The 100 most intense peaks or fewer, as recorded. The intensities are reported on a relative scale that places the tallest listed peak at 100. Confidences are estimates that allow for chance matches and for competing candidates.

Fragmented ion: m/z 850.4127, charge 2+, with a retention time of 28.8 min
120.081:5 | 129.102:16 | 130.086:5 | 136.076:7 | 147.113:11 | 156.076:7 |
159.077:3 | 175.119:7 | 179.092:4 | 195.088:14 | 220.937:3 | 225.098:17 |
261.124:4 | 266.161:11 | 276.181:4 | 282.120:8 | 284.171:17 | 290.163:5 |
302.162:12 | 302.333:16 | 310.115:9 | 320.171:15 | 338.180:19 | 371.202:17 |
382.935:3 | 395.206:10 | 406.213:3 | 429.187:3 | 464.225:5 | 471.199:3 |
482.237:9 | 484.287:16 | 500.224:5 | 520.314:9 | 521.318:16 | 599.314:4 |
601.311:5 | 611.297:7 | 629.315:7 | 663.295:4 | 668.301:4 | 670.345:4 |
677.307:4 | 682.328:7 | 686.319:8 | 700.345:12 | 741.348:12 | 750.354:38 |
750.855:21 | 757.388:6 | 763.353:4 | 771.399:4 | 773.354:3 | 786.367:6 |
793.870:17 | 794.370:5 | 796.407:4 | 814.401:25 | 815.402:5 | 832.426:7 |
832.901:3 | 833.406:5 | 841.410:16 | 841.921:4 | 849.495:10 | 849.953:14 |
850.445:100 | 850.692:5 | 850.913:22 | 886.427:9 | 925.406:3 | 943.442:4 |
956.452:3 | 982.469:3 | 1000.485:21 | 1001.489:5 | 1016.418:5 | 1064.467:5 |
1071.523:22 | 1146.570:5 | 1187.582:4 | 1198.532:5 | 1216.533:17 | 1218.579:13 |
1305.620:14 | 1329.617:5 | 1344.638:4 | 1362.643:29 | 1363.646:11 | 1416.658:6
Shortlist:
- LSHGSFAWGSADISHK	firm, 99%
Modified residues: none; Calculated mass: 1698.8114 Da; Explained intensity: 62%; Bonds covered: 15 of 15; Protein match: 40S ribosomal protein S8 (QR46_4278, A0A132NNS7)
Fragment annotation: 147.113 = y(1) | 284.171 = y(2) | 371.202 = y(3) | 484.287 = y(4) | 599.314 = y(5) | 670.345 = y(6) | 757.388 = y(7) | 814.401 = y(8) | 1000.485 = y(9) | 1071.523 = y(10) | 1218.579 = y(11) | 1305.620 = y(12) | 1362.643 = y(13) | 750.354 = y(14)++ | 793.870 = y(15)++ | 338.180 = b(3) | 395.206 = b(4) | 482.237 = b(5) | 629.315 = b(6) | 700.345 = b(7) | 886.427 = b(8) | 943.442 = b(9) | 1216.533 = b(12) | 1329.617 = b(13) | 1416.658 = b(14) | 129.102 = y(1)-H2O | 130.086 = y(1)-NH3 | 266.161 = y(2)-H2O | 796.407 = y(8)-H2O | 982.469 = y(9)-H2O | 1344.638 = y(13)-H2O | 741.348 = y(14)-H2O++ | 320.171 = b(3)-H2O | 464.225 = b(5)-H2O | 611.297 = b(6)-H2O | 682.328 = b(7)-H2O | 1198.532 = b(12)-H2O | 601.311 = a(6) | 841.410 = precursor-H2O++ | 159.077 = SA internal | 195.088 = HG internal | 225.098 = SH internal | 282.120 = SHG internal | 429.187 = HGSF internal | 120.081 = Imm-F | 750.855 = y(14)++ 13C | 794.370 = y(15)++ 13C | 815.402 = y(8) 13C | 1001.489 = y(9) 13C | 1363.646 = y(13) 13C

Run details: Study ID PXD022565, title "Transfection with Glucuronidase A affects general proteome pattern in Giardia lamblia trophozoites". The origin of the sample is Giardia duodenalis assemblage B. Conditions of this sample: strain: WBC6; material: trophozoites; genotype: wild type (untransfected); medium: modified TYI-S-33. The peptides result from digestion with trypsin. Acquired on Q Exactive HF with HCD.